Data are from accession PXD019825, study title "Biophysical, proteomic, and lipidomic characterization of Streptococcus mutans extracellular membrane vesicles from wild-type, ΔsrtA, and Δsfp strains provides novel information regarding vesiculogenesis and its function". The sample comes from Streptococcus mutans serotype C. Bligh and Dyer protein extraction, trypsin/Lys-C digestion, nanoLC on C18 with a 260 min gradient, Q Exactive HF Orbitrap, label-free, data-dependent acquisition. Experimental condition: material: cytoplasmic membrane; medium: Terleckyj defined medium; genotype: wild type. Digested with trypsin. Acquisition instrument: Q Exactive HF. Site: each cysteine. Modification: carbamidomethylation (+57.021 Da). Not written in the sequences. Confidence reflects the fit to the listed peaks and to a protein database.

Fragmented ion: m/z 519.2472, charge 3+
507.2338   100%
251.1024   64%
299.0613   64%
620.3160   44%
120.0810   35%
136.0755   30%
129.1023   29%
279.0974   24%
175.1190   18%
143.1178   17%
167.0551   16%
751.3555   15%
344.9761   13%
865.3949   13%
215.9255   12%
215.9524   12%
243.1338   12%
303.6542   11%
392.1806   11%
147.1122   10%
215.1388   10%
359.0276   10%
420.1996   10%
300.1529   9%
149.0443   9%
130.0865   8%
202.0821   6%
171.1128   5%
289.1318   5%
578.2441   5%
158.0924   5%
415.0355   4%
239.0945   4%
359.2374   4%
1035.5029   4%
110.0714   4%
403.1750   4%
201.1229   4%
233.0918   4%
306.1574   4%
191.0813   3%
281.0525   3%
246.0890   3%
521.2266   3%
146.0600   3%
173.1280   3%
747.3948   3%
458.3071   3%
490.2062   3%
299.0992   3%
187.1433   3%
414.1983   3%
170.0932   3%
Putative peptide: DYIEGLNMLSNMR (prob. 99%)
Chemical formula: C65H106N18O22S2 | Error: +1.7 ppm | Matched intensity: 61% | Bond coverage: 11 of 12 | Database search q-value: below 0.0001 | Protein match: alanine transaminase (IGS65_009315, A0AAX1K5F5) | Position in protein: 263-275 | Species: Streptococcus mutans | Residues whose order the peaks leave open: D1-Y2
Peak annotations:
136.0755: Imm-Y
143.1178: internal-GL-CO
158.0924: y1-NH3
171.1128: internal-GL
173.1280: internal-LS-CO
175.1190: y1
201.1229: internal-LS
202.0821: internal-SN
215.1388: internal-IE-CO
243.1338: internal-IE
246.0890: internal-NM
251.1024: a2
279.0974: b2
289.1318: y2-NH3
300.1529: internal-IEG
306.1574: y2
392.1806: b3
403.1750: y3-NH3
414.1983: internal-EGLN
420.1996: y3
490.2062: y4-NH3
507.2338: y4
521.2266: b4
578.2441: b5
620.3160: y5
751.3555: y6
865.3949: y7
1035.5029: y9